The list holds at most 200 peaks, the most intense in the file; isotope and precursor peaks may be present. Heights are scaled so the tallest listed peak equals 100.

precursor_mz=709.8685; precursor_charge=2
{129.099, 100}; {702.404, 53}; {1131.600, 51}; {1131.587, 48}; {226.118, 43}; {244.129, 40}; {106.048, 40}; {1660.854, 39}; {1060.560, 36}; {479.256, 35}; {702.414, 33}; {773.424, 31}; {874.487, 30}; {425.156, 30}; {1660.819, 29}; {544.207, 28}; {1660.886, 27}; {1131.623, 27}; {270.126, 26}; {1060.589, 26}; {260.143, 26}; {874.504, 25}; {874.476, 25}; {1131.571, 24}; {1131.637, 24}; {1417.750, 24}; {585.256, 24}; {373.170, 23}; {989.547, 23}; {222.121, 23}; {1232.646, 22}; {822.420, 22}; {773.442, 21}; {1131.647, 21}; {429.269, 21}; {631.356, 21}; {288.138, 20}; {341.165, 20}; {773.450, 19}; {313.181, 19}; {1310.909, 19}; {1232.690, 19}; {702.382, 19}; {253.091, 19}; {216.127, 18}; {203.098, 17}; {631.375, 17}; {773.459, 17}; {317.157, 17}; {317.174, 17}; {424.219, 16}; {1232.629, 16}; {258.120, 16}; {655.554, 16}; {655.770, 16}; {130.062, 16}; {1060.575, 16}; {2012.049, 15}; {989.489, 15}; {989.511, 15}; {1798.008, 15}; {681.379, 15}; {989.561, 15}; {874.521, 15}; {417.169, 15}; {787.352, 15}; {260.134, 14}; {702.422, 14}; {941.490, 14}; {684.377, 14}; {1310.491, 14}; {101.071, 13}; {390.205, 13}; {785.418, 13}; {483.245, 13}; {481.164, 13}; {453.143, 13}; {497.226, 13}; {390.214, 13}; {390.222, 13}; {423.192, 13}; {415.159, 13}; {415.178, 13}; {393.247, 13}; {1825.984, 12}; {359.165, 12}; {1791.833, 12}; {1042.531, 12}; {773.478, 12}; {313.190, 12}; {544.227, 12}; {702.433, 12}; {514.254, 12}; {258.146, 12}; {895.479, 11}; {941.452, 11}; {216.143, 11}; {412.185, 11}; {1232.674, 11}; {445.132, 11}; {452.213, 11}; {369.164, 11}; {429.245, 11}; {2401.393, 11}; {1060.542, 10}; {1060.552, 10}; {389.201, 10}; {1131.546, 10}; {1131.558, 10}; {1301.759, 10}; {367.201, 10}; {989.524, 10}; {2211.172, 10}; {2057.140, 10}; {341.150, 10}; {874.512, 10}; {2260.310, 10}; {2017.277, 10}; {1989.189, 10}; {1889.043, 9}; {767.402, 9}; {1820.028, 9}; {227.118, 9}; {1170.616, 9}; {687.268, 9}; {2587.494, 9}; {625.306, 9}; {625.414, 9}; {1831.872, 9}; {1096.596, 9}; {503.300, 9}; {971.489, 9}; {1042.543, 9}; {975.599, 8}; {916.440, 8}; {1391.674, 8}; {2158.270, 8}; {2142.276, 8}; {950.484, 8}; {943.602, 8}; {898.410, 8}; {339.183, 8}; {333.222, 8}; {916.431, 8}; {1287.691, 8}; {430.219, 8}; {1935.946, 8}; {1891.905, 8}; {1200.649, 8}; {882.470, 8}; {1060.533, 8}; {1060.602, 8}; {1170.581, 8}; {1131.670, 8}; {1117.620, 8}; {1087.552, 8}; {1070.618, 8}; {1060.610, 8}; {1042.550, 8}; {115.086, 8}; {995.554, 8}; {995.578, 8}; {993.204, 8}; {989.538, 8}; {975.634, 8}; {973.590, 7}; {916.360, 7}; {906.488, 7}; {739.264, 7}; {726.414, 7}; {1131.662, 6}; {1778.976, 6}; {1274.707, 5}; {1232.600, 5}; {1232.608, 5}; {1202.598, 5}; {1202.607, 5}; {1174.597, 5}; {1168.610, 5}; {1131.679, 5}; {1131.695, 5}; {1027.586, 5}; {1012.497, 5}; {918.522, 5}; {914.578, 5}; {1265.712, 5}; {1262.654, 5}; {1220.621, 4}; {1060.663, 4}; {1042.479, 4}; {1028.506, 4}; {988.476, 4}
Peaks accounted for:
101.071,imm Q
260.143,a2
270.126,b2-H2O
288.138,b2
341.165,b3-H2O
359.165,b3
412.185,b4-H2O
429.245,y8-NH3²⁺
430.219,b4
631.375,y5
702.422,y6
773.459,y7
874.504,y8
898.410,b9-H2O
916.431,b9
971.489,y9-H2O
989.547,y9
1012.497,b10-NH3
1042.531,y10-H2O
1060.575,y10
1131.623,y11
1232.646,y12
Sequences that fit:
  WTAADTAAQISKR: 90%
PTMs: none | Elemental formula: C61H99N19O20 | Calculated monoisotopic mass: 1417.7314 Da | Share of listed intensity explained: 13% | Cleavages seen: 9 of 12 | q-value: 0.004 | Protein: HLA class I histocompatibility antigen, alpha chain G (HLA-G, P17693) | Position in protein: 157-169 | Organism: Homo sapiens

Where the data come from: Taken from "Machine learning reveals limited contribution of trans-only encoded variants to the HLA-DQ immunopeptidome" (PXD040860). Sample from Homo sapiens. Sample details: run type: fraction series; strain: IHW09075; material: HLA-homozygous B lymphoblastoid cells; medium: RPMI with 15% fetal bovine serum and sodium pyruvate; extract: HLA-DQ-bound peptides (SPVL3 antibody affinity eluate); fraction: RP-HPLC fraction 20. These are peptides measured without any protease digest. Acquisition was done on TripleTOF 5600.